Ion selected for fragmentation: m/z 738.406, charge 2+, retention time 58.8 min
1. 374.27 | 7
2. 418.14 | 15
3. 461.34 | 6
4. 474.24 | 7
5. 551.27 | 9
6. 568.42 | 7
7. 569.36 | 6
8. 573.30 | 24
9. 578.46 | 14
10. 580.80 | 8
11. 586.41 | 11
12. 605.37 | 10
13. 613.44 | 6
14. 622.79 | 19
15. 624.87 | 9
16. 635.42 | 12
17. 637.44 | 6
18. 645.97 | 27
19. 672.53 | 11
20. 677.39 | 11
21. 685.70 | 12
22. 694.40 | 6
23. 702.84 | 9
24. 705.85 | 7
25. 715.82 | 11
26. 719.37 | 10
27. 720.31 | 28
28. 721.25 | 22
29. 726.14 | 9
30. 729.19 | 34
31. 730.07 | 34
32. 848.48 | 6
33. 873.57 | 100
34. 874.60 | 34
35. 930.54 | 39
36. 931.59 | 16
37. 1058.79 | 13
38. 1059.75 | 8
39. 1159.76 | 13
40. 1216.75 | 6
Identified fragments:
374.27 → y4
578.46 → y6
677.39 → y7
873.57 → y9
1058.79 → y10
1159.76 → y11
580.80 → y11^2+
645.97 → y12^2+
702.84 → y13^2+
418.14 → b4
586.41 → b5-NH3
672.53 → a6
729.19 → parent-H2O^2+
874.60 → y9 isotope
1059.75 → y10 isotope
Likeliest peptide: ANMTK[Carbamidomethyl]PVVGFIGGK
Match confidence: 0.70
Next best: anything else (prob. 0.30)
Observed mass: 1474.797 Da

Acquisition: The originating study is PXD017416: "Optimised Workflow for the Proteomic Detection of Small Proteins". The sample was sourced from Bacillus subtilis subsp. subtilis str. 168. Recorded for this sample: strain: 168 trp+; material: cells; extract: trypsin digest; method: LTQ Orbitrap Elite, CID. Digestion of the proteins employed trypsin. Fragmentation mode: CID. Low-resolution MS/MS; allow 0.5 m/z on fragment masses.